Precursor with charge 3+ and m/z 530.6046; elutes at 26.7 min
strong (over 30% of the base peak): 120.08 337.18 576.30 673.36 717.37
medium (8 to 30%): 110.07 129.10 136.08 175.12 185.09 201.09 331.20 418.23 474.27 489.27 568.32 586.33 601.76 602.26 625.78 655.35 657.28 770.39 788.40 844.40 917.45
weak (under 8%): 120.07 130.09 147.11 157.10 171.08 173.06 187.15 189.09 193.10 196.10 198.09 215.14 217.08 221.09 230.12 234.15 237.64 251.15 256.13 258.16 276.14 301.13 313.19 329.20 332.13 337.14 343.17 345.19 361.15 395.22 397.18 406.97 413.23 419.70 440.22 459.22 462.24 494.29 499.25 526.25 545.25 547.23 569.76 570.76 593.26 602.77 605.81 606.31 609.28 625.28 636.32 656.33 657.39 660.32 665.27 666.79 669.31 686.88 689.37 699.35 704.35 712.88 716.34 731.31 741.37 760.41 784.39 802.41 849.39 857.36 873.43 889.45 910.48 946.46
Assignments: 673.36: y(7), 337.18: y(7)++, 717.37: b(7), 576.30: y(6), 331.20: y(3), 788.40: b(8), 586.33: b(6), 129.10: y(1)-H2O, 201.09: int AE, 568.32: b(6)-H2O, 418.23: y(4), 655.35: y(7)-H2O, 917.45: b(9), 489.27: y(5), 185.09: int PS, 770.39: b(8)-H2O, 147.11: y(1), 699.35: b(7)-H2O, 784.39: y(8)-H2O, 157.10: y(3)-H2O++, 130.09: y(1)-NH3, 343.17: int PSAS, 234.15: y(2), 760.41: a(8), 361.15: int AGTM, 889.45: a(9), 873.43: y(9), 313.19: y(3)-H2O, 256.13: int PSA, 440.22: int PSASP, 689.37: a(7), 332.13: int MAE, 230.12: int AGT, 656.33: y(7)-NH3
Top hit: KIDAGTMAEPSASPSK, probability 99%
PTMs: none; Calculated mass: 1588.7767 Da; Precursor error: +9.6 ppm; Matched intensity: 60%; Order not shown by the fragments: K1-T6

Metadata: Sampled organism(s): Homo sapiens. The protease here was trypsin. Acquired with HCD fragmentation.